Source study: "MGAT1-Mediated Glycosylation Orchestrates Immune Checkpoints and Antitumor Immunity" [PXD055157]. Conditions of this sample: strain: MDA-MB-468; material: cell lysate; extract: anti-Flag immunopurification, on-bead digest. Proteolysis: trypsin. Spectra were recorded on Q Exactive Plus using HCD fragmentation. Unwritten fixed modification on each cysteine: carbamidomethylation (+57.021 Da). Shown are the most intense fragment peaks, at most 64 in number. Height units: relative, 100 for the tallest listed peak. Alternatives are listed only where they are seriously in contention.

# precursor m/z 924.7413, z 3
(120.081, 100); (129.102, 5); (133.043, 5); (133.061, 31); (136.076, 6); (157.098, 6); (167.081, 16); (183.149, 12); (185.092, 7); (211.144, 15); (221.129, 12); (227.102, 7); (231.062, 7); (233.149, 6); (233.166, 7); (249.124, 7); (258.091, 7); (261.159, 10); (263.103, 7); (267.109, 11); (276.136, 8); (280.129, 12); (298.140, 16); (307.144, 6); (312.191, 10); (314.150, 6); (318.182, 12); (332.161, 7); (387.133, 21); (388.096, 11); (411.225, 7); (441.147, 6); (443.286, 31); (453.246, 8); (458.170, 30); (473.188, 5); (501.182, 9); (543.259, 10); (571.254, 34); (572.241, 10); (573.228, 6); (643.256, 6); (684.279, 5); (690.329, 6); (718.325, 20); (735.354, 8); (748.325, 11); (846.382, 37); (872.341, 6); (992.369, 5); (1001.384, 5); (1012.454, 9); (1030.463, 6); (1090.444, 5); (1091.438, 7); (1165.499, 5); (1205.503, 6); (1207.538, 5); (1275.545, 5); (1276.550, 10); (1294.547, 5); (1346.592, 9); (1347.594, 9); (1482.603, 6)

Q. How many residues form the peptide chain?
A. It has 24 residues.

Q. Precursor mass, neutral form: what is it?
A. The value is 2771.202 Da, the product of (m/z − 1.00728) and 3.

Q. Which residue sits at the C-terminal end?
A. Residue: asparagine (N).

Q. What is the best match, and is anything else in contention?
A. {"CPEALFQPSFLGMESCGIHETTFN": "confident"}

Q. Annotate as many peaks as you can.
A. 120.08 (imm F), 133.04 (a1), 133.06 (y1), 157.10 (internal PS-CO), 167.08 (internal PS-H2O), 185.09 (internal PS), 221.13 (internal TF-CO), 227.10 (internal PE), 233.17 (internal LF-CO), 249.12 (internal TF), 258.09 (b2), 261.16 (internal LF), 263.10 (y2-NH3), 267.11 (internal HE), 276.14 (internal FQ), 280.13 (y2), 298.14 (internal PEA), 314.15 (internal PSF-H2O), 318.18 (internal FLG), 332.16 (internal PSF), 387.13 (b3), 411.23 (internal PEAL), 458.17 (b4), 543.26 (a5), 571.25 (b5), 690.33 (a6), 718.33 (b6), 748.33 (y6), 846.38 (b7), 1012.45 (b9-H2O), 1030.46 (b9), 1165.50 (y10), 1294.55 (y11), 1482.60 (y13)

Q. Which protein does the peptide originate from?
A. Actin, cytoplasmic 2 (ACTG1, P63261), residues 257 to 280 (not unique: other genes encoding it, 1).

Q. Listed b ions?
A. b2, b3, b4, b5, b6, b7 and b9.

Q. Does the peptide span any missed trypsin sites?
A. None.